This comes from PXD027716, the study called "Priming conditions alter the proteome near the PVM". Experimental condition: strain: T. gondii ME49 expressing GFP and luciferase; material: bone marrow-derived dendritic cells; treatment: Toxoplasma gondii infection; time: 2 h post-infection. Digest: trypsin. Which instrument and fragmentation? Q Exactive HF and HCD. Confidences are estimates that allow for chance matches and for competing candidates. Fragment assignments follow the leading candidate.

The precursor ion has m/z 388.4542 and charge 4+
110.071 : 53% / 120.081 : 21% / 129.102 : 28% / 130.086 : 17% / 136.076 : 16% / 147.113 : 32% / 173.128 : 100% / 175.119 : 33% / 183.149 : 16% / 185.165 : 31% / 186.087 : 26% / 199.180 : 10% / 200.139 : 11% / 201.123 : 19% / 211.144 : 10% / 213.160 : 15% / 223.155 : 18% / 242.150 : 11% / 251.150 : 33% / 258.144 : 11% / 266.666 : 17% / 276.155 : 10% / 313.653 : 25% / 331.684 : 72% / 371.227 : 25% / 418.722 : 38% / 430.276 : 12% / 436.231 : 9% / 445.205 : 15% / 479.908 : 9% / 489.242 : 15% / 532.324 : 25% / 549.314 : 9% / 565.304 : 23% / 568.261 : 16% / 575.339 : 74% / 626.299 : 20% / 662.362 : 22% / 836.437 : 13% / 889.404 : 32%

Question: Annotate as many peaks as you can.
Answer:
110.071,Imm-H
129.102,y_1-H2O
130.086,y_1-NH3
136.076,Imm-Y
147.113,y_1
258.144,y_2-H2O
276.155,y_2
371.227,b_7-H2O 2+
436.231,int. ANLH
445.205,y_7 2+
479.908,y_12 3+
549.314,b_5
568.261,y_4
889.404,y_7

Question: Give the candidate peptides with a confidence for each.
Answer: IANLHLPSHYEEK
Assignment confidence: almost certain

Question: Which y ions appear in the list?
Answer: y1, y2, y4, y7 and y12.

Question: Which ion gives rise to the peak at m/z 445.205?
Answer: Peak at m/z 445.205, assigned y_7 2+: the last 7 residues (PSHYEEK), charge 2+.

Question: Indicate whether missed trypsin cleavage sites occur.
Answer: Missed cleavages: none.

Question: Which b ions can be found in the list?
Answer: b5.